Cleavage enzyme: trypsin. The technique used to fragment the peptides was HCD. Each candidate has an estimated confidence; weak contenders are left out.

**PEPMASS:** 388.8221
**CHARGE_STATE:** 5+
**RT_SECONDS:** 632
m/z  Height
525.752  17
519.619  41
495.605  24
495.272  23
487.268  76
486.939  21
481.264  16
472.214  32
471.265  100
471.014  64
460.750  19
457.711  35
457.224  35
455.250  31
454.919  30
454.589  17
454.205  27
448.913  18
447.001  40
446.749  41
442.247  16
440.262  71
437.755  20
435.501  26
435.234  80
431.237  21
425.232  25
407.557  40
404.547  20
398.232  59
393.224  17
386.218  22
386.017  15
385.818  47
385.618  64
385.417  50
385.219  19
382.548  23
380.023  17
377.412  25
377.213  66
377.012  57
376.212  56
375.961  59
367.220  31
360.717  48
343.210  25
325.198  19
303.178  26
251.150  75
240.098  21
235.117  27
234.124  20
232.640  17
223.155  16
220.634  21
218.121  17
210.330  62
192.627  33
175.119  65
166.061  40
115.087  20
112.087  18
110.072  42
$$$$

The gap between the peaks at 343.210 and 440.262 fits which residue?
The residue mass of proline (P) is 97.053, which matches the gap of 97.052.

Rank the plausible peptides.
RARPPAAPGRDQARPPAR - 99%

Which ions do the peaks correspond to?
y1 at 175.119, y3 at 343.210, y4 at 440.262, y4++ at 220.634, y7++ at 398.232, y11+++ at 407.557, y12+++ at 431.237, y13+++ at 454.919, y14+++ at 487.268, y15+++ at 519.619, b3++ at 192.627, b6++ at 325.198, b7++ at 360.717, b9++ at 437.755, b11+++ at 382.548, b12+++ at 425.232, b13+++ at 448.913, b3-NH3 at 367.220, b4-NH3++ at 232.640, prec-H2O^5 at 385.219, prec-NH3^5 at 385.417, immonium R-NH3 at 112.087, prec-NH3^5 isotope at 385.618, prec-NH3^5 2nd isotope at 385.818, prec-NH3^5 3rd isotope at 386.017, y13+++ isotope at 455.250

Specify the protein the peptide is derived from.
DNA replication factor Cdt1 (CDT1, Q9H211), residues 50 to 67.

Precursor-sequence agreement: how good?
Error +0.8 ppm vs. calculated m/z 388.8218.

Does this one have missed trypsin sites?
2, on the C-terminal side of R1 and R10.

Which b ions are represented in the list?
b3, b6, b7, b9, b11, b12 and b13.